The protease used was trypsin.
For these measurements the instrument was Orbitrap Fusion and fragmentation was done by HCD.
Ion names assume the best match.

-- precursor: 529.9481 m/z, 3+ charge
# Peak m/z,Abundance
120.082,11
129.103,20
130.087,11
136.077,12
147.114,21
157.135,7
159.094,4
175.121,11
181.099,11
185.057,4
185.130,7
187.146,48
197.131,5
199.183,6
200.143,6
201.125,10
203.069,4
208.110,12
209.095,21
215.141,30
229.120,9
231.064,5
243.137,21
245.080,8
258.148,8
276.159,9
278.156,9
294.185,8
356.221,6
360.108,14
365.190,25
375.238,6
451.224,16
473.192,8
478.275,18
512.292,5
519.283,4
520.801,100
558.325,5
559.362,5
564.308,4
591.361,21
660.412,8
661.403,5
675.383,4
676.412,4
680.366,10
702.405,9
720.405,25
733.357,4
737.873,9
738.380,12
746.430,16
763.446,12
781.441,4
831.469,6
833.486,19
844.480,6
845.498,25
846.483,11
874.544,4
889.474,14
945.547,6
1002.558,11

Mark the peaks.
147.114 y1 +K, 276.159 y2 +E, 519.283 y4 +KD, 889.474 y7 +EQI, 1002.558 y8 +I, 558.325 y9^2+ +L, 680.366 y11^2+ +DE, 737.873 y12^2+ +D, 229.120 b2 +ID, 473.192 b4 +DE, 129.103 y1-H2O, 130.087 y1-NH3, 258.148 y2-H2O, 201.125 a2, 738.380 y12^2+ 13C

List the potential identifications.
{"IDDELIEQIKDEK": 0.99}
Looks chimeric with: QPIELLSMK/2 at m/z 529.81, with 278.156 y2, 365.190 y3, 478.275 y4, 591.361 y5, 720.405 y6, 833.486 y7